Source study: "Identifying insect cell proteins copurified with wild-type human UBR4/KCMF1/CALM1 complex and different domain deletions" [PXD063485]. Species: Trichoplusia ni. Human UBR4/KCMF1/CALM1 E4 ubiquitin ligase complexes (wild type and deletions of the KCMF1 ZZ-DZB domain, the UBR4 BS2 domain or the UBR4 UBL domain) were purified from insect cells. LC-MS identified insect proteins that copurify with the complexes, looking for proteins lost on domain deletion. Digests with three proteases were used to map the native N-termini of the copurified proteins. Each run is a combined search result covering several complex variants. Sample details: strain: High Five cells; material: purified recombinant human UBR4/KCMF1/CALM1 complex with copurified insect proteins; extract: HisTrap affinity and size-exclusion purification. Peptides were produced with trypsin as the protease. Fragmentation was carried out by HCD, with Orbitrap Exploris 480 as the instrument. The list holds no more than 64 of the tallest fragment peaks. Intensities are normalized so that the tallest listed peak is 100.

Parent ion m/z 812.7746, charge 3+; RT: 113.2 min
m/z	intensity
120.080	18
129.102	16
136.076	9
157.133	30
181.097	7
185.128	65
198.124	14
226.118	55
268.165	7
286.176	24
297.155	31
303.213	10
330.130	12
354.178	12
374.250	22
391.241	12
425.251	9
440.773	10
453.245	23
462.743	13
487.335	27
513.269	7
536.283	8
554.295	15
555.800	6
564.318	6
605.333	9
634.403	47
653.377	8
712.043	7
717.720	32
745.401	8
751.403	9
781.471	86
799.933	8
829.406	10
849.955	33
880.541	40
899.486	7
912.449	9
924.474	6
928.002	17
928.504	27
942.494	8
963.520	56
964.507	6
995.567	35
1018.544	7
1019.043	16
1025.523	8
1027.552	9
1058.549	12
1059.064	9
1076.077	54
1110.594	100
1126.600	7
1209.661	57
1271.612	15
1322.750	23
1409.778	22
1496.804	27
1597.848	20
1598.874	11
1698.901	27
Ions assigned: 303.213 [y2 +RK]; 374.250 [y3 +A]; 487.335 [y4 +I]; 634.403 [y5 +F]; 781.471 [y6 +F]; 391.241 [y6(2+)]; 880.541 [y7 +V]; 440.773 [y7(2+)]; 995.567 [y8 +D]; 1110.594 [y9 +D]; 555.800 [y9(2+)]; 1209.661 [y10 +V]; 605.333 [y10(2+)]; 1322.750 [y11 +L]; 1409.778 [y12 +S]; 1496.804 [y13 +S]; 1597.848 [y14 +T]; 1698.901 [y15 +T]; 849.955 [y15(2+)]; 899.486 [y16(2+) +V]; 928.002 [y17(2+) +G]; 963.520 [y18(2+) +A]; 1076.077 [y20(2+) +PQ]; 717.720 [y20(3+)]; 1126.600 [y21(2+) +T]; 751.403 [y21(3+)]; 185.128 [b2 +LA]; 286.176 [b3 +T]; 129.102 [y1-H2O]; 1018.544 [y19-H2O(2+)]; 1019.043 [y19-NH3(2+)]; 268.165 [b3-H2O]; 564.318 [b6-H2O]; 157.133 [a2]; 198.124 [int(PQ-CO)]; 226.118 [int(PQ)]; 297.155 [int(PQA)]; 330.130 [int(VDD)]; 354.178 [int(PQAG)]; 453.245 [int(PQAGV)]; 554.295 [int(PQAGVT)]; 120.080 [imm(F)]; 928.504 [y17(2+)+i]
Sequence: LATPQAGVTTSSLVDDVFFIARK
Match confidence: 99%
Molecular formula: C110H178N28O34
Share of listed intensity explained: 86%
Backbone bonds with an ion: 19 of 22
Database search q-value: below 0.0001
Organism: Trichoplusia ni
Neutral mass: 2435.302 Da
Residues whose order the peaks leave open: L1-A2, P4-Q5, R22-K23